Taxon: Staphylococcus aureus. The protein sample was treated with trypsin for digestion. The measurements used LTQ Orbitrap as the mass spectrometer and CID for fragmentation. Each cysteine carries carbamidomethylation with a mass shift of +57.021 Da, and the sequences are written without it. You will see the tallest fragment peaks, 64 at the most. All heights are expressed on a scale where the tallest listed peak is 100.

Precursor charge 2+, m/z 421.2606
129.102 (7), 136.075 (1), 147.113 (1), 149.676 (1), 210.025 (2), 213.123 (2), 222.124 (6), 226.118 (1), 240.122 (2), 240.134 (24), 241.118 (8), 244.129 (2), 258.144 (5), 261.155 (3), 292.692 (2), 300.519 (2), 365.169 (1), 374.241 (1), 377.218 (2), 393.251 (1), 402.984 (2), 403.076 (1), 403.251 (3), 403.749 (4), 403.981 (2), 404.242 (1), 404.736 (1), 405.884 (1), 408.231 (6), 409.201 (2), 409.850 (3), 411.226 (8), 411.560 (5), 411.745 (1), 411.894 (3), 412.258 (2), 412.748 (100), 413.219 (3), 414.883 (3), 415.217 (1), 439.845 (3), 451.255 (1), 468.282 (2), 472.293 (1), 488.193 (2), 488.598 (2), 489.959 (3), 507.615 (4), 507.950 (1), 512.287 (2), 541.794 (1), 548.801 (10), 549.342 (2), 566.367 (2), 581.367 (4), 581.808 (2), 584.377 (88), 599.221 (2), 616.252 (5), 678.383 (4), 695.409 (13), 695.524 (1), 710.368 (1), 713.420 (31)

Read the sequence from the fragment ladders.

For precursor m/z 421.2606 and charge 2+: neutral mass 840.507 Da.

Here is the y series, read from the C-terminus and starting from water plus a proton (19.018):
y1 147.113: +128.095 = K
y2 261.155: +114.042 = N
y3 374.241: +113.086 = L/I
y5 584.377: +210.136 = a gap that fits L/I + P (order open)
y6 713.420: +129.043 = E
Step from the final y ion to the whole peptide (MH+): 128.09 = K

Reading from the N-terminal end, the b series starts at a proton (1.007):
b2 258.144: +257.137 = a gap that fits E + K, or R + T (order open)
b4 468.282: +210.138 = a gap that fits L/I + P (order open)
b5 581.367: +113.085 = L/I
b6 695.409: +114.042 = N
MH+ minus water minus the last b ion: 128.09 = K

Putting the steps together: KE[210.138]LNK. This is not a full sequence. L is written for L/I.

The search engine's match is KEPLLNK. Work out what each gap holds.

210.138: PL, 210.137 by calculation
The whole peptide comes to 840.507 Da, against 840.507 measured.

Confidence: fairly confident
Explained peaks:
129.102,y1-H2O+
147.113,y1+
240.134,b2-H2O+
241.118,b2-NH3+
244.129,y2-NH3+
258.144,b2+
261.155,y2+
292.692,y5++
374.241,y3+
412.258,precursor-H2O++
412.748,precursor-NH3++
451.255,b4-NH3+
468.282,b4+
581.367,b5+
584.377,y5+
678.383,b6-NH3+
695.409,b6+
713.420,y6+